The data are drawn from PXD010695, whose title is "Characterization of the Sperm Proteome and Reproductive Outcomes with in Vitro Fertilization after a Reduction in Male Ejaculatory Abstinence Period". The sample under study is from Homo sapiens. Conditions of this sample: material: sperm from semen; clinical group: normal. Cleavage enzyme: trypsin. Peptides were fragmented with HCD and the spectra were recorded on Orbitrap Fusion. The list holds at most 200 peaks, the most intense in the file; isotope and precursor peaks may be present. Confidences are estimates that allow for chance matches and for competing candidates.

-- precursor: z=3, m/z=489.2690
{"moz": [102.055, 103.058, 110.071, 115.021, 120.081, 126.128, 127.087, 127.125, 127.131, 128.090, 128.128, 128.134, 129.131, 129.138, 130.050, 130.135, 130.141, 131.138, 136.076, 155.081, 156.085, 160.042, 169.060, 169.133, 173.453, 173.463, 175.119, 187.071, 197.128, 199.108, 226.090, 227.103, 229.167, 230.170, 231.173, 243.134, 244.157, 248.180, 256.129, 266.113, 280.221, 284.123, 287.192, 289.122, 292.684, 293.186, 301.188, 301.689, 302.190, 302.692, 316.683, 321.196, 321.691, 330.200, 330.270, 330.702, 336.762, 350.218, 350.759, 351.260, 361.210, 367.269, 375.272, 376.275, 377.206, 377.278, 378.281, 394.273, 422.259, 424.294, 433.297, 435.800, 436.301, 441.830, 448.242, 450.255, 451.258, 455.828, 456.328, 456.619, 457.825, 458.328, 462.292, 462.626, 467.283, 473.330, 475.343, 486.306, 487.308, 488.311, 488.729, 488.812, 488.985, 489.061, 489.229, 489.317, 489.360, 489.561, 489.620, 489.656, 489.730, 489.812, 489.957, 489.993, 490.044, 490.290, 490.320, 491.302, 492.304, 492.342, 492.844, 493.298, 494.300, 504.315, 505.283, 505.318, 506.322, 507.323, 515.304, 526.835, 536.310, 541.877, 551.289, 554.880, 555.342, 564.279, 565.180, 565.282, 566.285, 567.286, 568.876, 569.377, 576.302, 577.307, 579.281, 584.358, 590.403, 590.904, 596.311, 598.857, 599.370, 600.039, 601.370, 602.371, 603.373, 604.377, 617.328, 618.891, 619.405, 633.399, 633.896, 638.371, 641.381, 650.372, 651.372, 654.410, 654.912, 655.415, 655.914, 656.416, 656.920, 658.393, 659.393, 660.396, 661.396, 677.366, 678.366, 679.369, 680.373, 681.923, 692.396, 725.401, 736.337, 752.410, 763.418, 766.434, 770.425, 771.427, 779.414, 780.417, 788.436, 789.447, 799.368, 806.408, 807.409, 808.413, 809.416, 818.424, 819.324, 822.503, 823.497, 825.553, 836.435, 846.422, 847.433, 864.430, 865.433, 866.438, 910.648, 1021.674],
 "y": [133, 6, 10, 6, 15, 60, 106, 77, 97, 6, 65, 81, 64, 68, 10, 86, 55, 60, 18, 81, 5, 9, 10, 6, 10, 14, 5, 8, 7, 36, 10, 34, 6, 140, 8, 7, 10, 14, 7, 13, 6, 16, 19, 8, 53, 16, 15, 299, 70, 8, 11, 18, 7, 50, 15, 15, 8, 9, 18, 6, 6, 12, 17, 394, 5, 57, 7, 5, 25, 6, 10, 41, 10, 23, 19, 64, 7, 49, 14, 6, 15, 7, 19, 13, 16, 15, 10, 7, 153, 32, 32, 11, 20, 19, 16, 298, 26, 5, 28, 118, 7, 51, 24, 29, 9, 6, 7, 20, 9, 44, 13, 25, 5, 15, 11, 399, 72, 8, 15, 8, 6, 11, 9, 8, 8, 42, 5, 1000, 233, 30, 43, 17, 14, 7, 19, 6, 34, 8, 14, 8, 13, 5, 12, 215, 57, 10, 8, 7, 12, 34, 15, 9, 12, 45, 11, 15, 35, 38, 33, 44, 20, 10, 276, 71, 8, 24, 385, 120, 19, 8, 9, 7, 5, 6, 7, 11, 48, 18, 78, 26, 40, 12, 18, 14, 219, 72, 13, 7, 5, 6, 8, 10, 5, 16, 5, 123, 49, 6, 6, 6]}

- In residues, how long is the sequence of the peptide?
  Length: 9 residues.

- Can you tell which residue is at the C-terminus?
  K = lysine.

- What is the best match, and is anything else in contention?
  [TMT6plex]-GYDIEGPEK[TMT6plex] [firm]

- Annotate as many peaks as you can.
  565.282 b3
505.318 y2
376.275 y1
678.366 b4
301.689 y3^2+
659.393 y4
566.285 b3 M+1
807.409 b5
602.371 y3
487.308 y2-H2O
230.170 whole tag
102.055 E immonium
864.430 b6
679.369 b4 M+1
127.087 int(GP-CO)
127.131 reporter
130.135 reporter
128.134 reporter
155.081 int(GP)
779.414 a5
127.125 reporter
808.413 b5 M+1
506.322 y2 M+1
660.396 y4 M+1
302.190 y3^2+ M+1
129.138 reporter
128.128 reporter
450.255 b2
129.131 reporter
131.138 reporter
126.128 reporter
603.373 y3 M+1
377.278 y1 M+1
130.141 reporter
292.684 y3-H2O^2+
330.200 y4^2+
865.433 b6 M+1
770.425 y5-H2O
650.372 a4
788.436 y5
199.108 int(PE-CO)
227.103 int(PE)
488.311 y2-H2O M+1
567.286 b3 M+2
780.417 a5 M+1
422.259 a2
680.373 b4 M+2
287.192 b1
136.076 Y immonium
771.427 y5-H2O M+1
321.196 y4-H2O^2+
293.186 y3-H2O^2+ M+1
284.123 int(EGP)
846.422 b6-H2O
330.702 y4^2+ M+1
266.113 int(EGP-H2O)
809.416 b5 M+2
641.381 y4-H2O
651.372 a4 M+1
244.157 y2-H2O^2+
169.060 int(EG-H2O)
604.377 y3 M+2
661.396 y4 M+2
231.173 whole tag M+1
187.071 int(EG)
302.692 y3^2+ M+2
507.323 y2 M+2
243.134 int(IE)
451.258 b2 M+1
378.281 y1 M+2
321.691 y4-NH3^2+
866.438 b6 M+2
128.090 int(GP-CO) M+1
103.058 E immonium M+1
584.358 y3-H2O
836.435 a6
156.085 int(GP) M+1

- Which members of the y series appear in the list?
  y1, y2, y3, y4 and y5.

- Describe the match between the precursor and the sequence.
  m/z calculated: 489.2695. Resulting error: -1.0 ppm.